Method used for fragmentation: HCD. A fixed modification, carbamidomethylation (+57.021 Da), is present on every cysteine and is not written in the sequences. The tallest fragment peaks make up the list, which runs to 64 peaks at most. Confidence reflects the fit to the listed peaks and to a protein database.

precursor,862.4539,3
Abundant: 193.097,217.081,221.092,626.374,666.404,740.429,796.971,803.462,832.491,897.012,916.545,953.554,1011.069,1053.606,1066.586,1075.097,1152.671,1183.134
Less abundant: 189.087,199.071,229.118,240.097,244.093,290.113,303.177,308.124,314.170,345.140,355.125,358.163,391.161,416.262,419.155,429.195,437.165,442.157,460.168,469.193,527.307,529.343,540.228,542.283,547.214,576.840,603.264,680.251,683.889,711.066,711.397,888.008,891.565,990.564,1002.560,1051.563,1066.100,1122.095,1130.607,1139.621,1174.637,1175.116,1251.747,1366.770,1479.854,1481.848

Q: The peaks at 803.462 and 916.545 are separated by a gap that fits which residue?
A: Gap 113.083: leucine or isoleucine (L/I), residue mass 113.084.

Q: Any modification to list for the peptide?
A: Negative.

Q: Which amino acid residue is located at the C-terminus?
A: That is arginine (R).

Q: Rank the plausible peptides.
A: GYSEQDLEAILDVVHLHHILQR
How sure: confident
Lower-ranked matches: none close

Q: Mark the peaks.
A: 189.09 [int SE-CO], 193.10 [a2], 199.07 [int SE-H2O], 217.08 [int SE], 221.09 [b2], 229.12 [int DL], 244.09 [int QD], 290.11 [b3-H2O], 303.18 [y2], 308.12 [b3], 314.17 [int LEA], 345.14 [int SEQ], 358.16 [int DLE], 416.26 [y3], 419.16 [b4-H2O], 429.20 [int DLEA], 437.17 [b4], 460.17 [int SEQD], 527.31 [y8^2+], 529.34 [y4], 547.21 [b5-H2O], 576.84 [y9^2+], 626.37 [y10^2+], 666.40 [y5], 680.25 [b6], 683.89 [y11^2+], 740.43 [y12^2+], 796.97 [y13^2+], 803.46 [y6], 832.49 [y14^2+], 888.01 [y15-H2O^2+], 897.01 [y15^2+], 916.55 [y7], 953.55 [y16^2+], 1002.56 [y17-NH3^2+], 1011.07 [y17^2+], 1053.61 [y8], 1066.10 [y18-H2O^2+], 1066.59 [y18-NH3^2+], 1075.10 [y18^2+], 1130.61 [y19-H2O^2+], 1139.62 [y19^2+], 1152.67 [y9], 1183.13 [y20^2+], 1251.75 [y10], 1366.77 [y11], 1479.85 [y12]

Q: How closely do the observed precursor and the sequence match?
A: m/z calculated: 862.4539. Resulting error: 0.0 ppm.

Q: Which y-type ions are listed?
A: y2, y3, y4, y5, y6, y7, y8, y9, y10, y11, y12, y13, y14, y15, y16, y17, y18, y19 and y20.

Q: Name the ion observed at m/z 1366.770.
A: Peak at m/z 1366.770, assigned y11: the last 11 residues (DVVHLHHILQR), charge 1+.